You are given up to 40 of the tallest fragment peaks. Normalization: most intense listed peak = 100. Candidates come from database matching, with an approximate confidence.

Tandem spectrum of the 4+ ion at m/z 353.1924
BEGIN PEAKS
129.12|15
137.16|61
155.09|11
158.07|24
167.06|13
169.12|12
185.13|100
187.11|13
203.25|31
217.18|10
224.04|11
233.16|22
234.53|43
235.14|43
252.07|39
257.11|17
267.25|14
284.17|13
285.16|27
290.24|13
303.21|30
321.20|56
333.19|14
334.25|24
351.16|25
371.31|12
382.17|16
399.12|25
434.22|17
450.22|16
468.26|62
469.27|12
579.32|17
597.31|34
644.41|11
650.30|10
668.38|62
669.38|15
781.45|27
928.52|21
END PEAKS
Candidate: MVNHFIAEFK(+8.01)R(+10.01) (0.99)
Monoisotopic mass: 1408.7404 Da | Precursor mass error: +0.0 ppm | Protein: Heat shock cognate 71 kDa protein (HSPA8, P11142) | Location: 237-247 | Protein's organism: Homo sapiens
Matched peaks:
- y(1) +R(+10.01), 185.13
- y(2) +K(+8.01), 321.20
- y(3) +F, 468.26
- y(3)²⁺, 235.14
- y(4) +E, 597.31
- y(5) +A, 668.38
- y(6) +I, 781.45
- y(7) +F, 928.52
- y(1)-H2O, 167.06
- y(2)-H2O, 303.21
- y(3)-H2O, 450.22
- y(4)-H2O, 579.32
- y(6)-H2O²⁺, 382.17
- a(2), 203.25
- y(3) M+1, 469.27
- y(5) M+1, 669.38

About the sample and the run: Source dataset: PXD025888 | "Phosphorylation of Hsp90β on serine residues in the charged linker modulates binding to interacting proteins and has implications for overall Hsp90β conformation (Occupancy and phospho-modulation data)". The analysed material came from Homo sapiens. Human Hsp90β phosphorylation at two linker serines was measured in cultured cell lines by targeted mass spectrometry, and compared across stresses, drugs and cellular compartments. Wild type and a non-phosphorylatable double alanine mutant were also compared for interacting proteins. MS used: Orbitrap Fusion. MS2 resolution: low (0.5 m/z tolerance).